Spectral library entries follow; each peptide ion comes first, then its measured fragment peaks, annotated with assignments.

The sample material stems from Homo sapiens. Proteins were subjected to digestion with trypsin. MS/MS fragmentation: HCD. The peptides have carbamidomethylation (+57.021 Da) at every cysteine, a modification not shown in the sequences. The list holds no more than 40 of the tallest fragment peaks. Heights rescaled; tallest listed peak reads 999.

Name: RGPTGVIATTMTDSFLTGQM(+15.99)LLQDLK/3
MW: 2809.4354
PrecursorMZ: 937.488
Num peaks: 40
260.20 488 y2
375.22 864 y3
459.76 317
468.77 330 b10-H2O++
486.26 337 y4-NH3
503.28 802 y4
534.29 367 b11-H2O++
568.32 464 b6
616.36 307 y5
642.32 193 b13-H2O++
677.33 329
681.41 633
685.84 713 b14-H2O++
689.90 435
695.35 481
729.45 393 y6
811.43 744
853.49 474 b9
876.48 468 y7
926.54 502 a10
954.53 427 b10
962.56 171
997.56 381
1061.56 969 y9
1085.58 536 b11
1086.56 368
1098.61 363 y10-CH4SO
1162.61 999 y10
1175.63 188
1186.62 409 b12
1211.68 253
1275.70 583 y11
1283.67 362
1301.65 447 b13
1370.68 309 b14-H2O
1371.67 538 b14-NH3
1388.69 294 b14
1422.75 301 y12
1535.75 335 b15
1649.84 340
How sure: 0.99

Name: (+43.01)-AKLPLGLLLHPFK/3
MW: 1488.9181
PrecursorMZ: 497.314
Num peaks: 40
110.07 204 immonium H
120.08 155 immonium F
127.09 849
129.10 436 y1-H2O
136.08 106
147.11 331 y1
176.53 97
183.15 999 internal-LP-CO
199.18 147
200.10 203
200.14 155
211.14 627 internal-LP
216.74 93
226.12 861 b2-NH3
235.12 101 internal-HP
240.17 109
243.15 760 b2
245.13 147 internal-PF
268.16 200 internal-PLG
270.17 111
353.25 96
356.23 177 b3
378.91 125 y10+++
381.25 138 internal-LPLG
391.23 874 y3
425.11 95
466.34 100
510.28 120 y4-H2O
528.29 369 y4
567.86 906 y10++
624.39 209 y11++
641.38 208 y5
703.45 97
754.46 375 y6
919.20 98
924.56 729 y8
1037.65 286 y9
1038.63 338
1240.85 115
1252.41 105
How sure: 0.99

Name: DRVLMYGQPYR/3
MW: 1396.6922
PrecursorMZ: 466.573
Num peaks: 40
129.07 34
129.10 38
136.08 641 immonium Y
142.12 58
175.12 162 y1
186.09 81 internal-GQ
187.14 176
215.14 73
218.12 145 y3++
221.09 32 internal-YG
238.12 56
272.13 38 b2
273.15 62
331.23 40
338.18 68 y2
371.20 74 b3
417.23 33 y3-H2O
418.21 79 b7++
435.24 999 y3
456.29 61 a4
484.29 375 b4
546.27 55 y4-NH3
563.29 79 y4
587.34 132 a5
603.29 124 y5-NH3
615.33 714 b5
620.32 406 y5
715.44 128
716.44 356
750.40 100 a6
766.35 48 y6-NH3
778.39 206 b6
783.38 183 y6
816.48 47
817.49 222
827.48 48
835.42 165 b7
852.44 42
935.48 35 a8
963.47 48 b8
How sure: 0.99

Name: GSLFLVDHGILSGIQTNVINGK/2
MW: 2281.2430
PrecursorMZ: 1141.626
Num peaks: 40
204.13 331 y2
240.13 235 b3-H2O
258.14 190 b3
301.15 266 y3-NH3
318.18 999 y3
405.21 243 b4
414.23 153 y4-NH3
431.26 792 y4
490.30 156 a5
500.29 175 b5-H2O
518.30 230 b5
530.33 232 y5
644.37 229 y6
745.42 322 y7
775.93 199 y15++
841.45 208 a8
856.45 163 y8-NH3
869.45 419 b8
873.48 256 y8
926.48 572
927.00 226
1011.56 152 a10
1039.55 669 b10
1043.58 289 y10
1130.61 445 y11
1132.62 373 p-H2O++
1133.12 680 p-NH3++
1152.64 579 b11
1221.66 186 b12-H2O
1239.67 212 b12
1243.70 461 y12
1296.69 151 b13
1409.78 478 b14
1413.80 532 y14
1537.83 276 b15
1550.86 299 y15
1665.89 324 y16
1752.93 169 b17
1851.99 318 b18
1965.08 240 b19
How sure: 0.99